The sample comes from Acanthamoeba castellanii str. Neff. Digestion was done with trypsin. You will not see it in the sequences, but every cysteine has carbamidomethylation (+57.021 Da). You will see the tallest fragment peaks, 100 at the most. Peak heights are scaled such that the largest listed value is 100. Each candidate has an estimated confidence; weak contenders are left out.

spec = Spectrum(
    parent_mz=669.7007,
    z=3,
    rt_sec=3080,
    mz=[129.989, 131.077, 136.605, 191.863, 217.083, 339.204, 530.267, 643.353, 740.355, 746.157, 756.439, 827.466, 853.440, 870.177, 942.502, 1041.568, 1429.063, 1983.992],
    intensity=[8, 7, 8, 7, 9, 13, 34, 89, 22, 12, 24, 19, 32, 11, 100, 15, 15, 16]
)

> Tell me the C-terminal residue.
R = arginine.

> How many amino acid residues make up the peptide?
19 residues in total.

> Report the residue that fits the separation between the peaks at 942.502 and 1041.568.
The match is valine (V): gap 99.066, residue mass 99.068.

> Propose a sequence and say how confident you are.
1. TDANPLQILVDAIINSGPR, confident, 99%

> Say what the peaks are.
m/z 530.267: y5
m/z 643.353: y6
m/z 756.439: y7
m/z 827.466: y8
m/z 942.502: y9
m/z 1041.568: y10
m/z 217.083: b2
m/z 740.355: b7
m/z 853.440: b8
m/z 339.204: internal-PLQ

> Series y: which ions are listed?
y5, y6, y7, y8, y9 and y10.

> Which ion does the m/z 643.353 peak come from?
The ion observed at m/z 643.353 is y6. It represents the last 6 residues (INSGPR), charge 1+.

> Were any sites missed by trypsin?
Zero.